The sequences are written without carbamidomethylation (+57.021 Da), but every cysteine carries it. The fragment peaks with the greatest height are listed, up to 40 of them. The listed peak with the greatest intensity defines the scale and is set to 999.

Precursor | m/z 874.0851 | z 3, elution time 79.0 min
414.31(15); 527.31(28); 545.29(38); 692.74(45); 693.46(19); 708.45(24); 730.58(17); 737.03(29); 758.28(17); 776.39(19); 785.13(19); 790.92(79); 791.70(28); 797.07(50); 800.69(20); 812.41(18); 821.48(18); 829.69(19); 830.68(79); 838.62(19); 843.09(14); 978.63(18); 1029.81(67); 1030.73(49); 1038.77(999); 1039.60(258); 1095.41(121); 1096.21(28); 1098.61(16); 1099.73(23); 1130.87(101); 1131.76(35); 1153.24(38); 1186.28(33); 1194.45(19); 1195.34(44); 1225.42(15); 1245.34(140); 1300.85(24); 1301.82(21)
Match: TMQALPYNTQGN[+0.9840]SN[+0.9840]NYLHLSVPR
P(correct): 0.30
Alternatives: TMQALPYNTQGNSN[+0.9840]N[+0.9840]YLHLSVPR (0.15); TMQALPYNTQGN[+0.9840]SNN[+0.9840]YLHLSVPR (0.15); TMQALPYN[+0.9840]TQGNSN[+0.9840]NYLHLSVPR (0.05)
The doubt is over which residue is modified.
Observed mass: 2619.233 Da
Peak labels, taking the likeliest candidate: 527.31 [b5-18], 545.29 [b5], 737.03 [y13(2+)], 797.07 [y21(3+)], 1038.77 [y18(2+)], 1095.41 [y19(2+)], 1130.87 [y20(2+)], 1300.85 [y11], 1301.82 [y11 13C]

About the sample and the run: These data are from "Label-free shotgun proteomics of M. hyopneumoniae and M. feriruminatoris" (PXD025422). Organisms in this study: Mesomycoplasma hyopneumoniae 232 and Mycoplasma feriruminatoris. The proteins underwent trypsin digestion. Instrument and fragmentation method: LTQ Orbitrap Velos, CID. The fragment scans are low resolution (about ±0.5 m/z).